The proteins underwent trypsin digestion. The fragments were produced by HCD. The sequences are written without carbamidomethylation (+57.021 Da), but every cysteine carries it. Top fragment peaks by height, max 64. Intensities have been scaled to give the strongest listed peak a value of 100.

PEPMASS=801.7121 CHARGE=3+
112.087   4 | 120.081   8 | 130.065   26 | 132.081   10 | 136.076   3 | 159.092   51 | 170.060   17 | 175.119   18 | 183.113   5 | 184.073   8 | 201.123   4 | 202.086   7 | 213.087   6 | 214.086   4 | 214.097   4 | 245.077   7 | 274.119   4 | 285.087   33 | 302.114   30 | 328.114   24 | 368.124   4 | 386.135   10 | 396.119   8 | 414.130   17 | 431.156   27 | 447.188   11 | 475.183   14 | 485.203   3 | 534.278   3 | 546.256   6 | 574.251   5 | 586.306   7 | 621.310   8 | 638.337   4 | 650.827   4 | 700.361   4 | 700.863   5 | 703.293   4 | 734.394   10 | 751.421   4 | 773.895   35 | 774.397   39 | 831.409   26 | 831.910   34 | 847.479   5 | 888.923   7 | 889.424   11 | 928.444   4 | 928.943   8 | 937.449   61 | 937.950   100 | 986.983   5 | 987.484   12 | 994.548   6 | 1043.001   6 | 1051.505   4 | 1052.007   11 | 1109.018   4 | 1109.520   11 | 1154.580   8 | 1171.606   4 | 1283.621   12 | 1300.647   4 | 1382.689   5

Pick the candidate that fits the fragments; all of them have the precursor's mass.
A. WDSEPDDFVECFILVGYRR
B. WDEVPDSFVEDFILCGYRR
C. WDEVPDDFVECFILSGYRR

C, WDEVPDDFVECFILSGYRR.

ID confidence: 99%
Annotation:
112.087 → R-NH3 immonium
120.081 → F immonium
136.076 → Y immonium
159.092 → W immonium
175.119 → y1
183.113 → int. LS-H2O
201.123 → int. LS
213.087 → int. PD
245.077 → int. DE
274.119 → a2
302.114 → b2
328.114 → int. PDD
431.156 → b3
475.183 → int. PDDF
534.278 → y4-NH3
574.251 → int. PDDFV
586.306 → y9(2+)
621.310 → y5-NH3
638.337 → y5
650.827 → y10(2+)
700.361 → y11(2+)
700.863 → y11(2+)+i
703.293 → int. PDDFVE
734.394 → y6-NH3
751.421 → y6
773.895 → y12(2+)
774.397 → y12(2+)+i
831.409 → y13(2+)
831.910 → y13(2+)+i
847.479 → y7-NH3
888.923 → y14(2+)
889.424 → y14(2+)+i
928.444 → y15-H2O(2+)
928.943 → y15-NH3(2+)
937.449 → y15(2+)
937.950 → y15(2+)+i
986.983 → y16(2+)
987.484 → y16(2+)+i
994.548 → y8-NH3
1051.505 → y17(2+)
1109.018 → y18(2+)
1109.520 → y18(2+)+i
1154.580 → y9-NH3
1171.606 → y9
1283.621 → y10-NH3
1300.647 → y10
1382.689 → y11-NH3